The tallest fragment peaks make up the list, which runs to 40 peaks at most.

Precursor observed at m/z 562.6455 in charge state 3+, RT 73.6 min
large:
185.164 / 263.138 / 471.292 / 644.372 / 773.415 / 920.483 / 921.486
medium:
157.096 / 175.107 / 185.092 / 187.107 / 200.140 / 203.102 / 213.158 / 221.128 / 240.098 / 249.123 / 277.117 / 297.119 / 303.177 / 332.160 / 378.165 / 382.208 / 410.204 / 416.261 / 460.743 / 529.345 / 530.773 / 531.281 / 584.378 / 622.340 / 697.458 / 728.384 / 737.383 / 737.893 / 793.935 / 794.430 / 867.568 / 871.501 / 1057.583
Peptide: VLETK[Carboxymethyl]WNLLQQQK - 0.75 or something unlisted - 0.25
Explained peaks:
- 185.164: a2+
- 213.158: b2+
- 531.281: y4+
- 622.340: y9++
- 644.372: y5+
- 728.384: y11-H2O++
- 737.383: y11++
- 793.935: y12++
- 794.430: y12++ isotope
- 871.501: y7+
- 1057.583: y8+

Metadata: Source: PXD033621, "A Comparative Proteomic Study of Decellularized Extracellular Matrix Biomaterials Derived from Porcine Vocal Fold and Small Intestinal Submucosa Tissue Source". This sample is of Sus scrofa origin. Sample details: material: vocal fold; treatment: native (not decellularized). Proteins were subjected to digestion with trypsin. Spectra from Orbitrap Fusion.